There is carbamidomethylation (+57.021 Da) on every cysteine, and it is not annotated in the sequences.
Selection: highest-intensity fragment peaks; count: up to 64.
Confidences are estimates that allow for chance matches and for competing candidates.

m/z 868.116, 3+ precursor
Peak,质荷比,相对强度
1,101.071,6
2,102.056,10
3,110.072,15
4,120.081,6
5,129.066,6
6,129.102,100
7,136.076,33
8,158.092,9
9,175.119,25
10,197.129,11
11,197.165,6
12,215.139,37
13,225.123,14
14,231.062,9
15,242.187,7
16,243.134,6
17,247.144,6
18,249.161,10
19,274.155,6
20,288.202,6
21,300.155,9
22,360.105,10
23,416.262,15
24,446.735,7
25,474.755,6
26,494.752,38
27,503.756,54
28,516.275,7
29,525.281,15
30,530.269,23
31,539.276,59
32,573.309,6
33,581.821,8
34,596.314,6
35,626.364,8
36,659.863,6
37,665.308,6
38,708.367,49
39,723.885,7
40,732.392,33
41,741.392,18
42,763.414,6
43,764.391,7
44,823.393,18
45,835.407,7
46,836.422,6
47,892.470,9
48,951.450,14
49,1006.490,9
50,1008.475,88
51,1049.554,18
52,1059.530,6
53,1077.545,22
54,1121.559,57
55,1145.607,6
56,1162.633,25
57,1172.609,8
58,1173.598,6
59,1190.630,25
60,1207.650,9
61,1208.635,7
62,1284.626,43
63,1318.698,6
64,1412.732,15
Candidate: ELGLGRHENAIKYLGQDYEQLR 99%
Modifications: none
Formula: C114H180N34O36
Matched intensity: 75%
Source protein: Calpain-1 catalytic subunit (CAPN1, P07384)
Protein positions: 25-46
Species: Homo sapiens
Neutral mass: 2601.326 Da
Order not fixed by the main ion series: E1-L2, L4-R6, Y18-E19
Matched peaks: y8 (1008.475), b10²⁺ (539.276), y9 (1121.559), b9²⁺ (503.756), y5 (708.367), y10 (1284.626), b9-H2O²⁺ (494.752), a2 (215.139), b13-H2O²⁺ (732.392), immonium Y (136.076), y1 (175.119), b11 (1190.630), a11 (1162.633), b10-H2O²⁺ (530.269), b10 (1077.545), b13²⁺ (741.392), y6 (823.393), a10 (1049.554), y11 (1412.732), immonium H (110.072), y3 (416.262), b2-H2O (225.123), y7 (951.450), a1 (102.056), y1-NH3 (158.092), b8 (892.470), b3 (300.155), b11-H2O (1172.609), b6 (626.364), b8²⁺ (446.735), int IK (242.187), immonium Q (101.071), b7 (763.414), y2 (288.202), b10-H2O (1059.530), b2 (243.134), b11-NH3 (1173.598), b12²⁺ (659.863)

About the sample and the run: The sample was taken from Homo sapiens. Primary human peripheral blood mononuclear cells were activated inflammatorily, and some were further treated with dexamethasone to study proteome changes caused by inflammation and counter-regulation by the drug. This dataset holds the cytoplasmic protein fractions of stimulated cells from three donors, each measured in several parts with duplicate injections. Experimental condition: material: peripheral blood mononuclear cells; treatment: inflammatory stimulation; extract: cytoplasmic protein fraction; method: Q Exactive, shotgun LC-MS/MS. The protease used was trypsin. Fragmentation was carried out by HCD.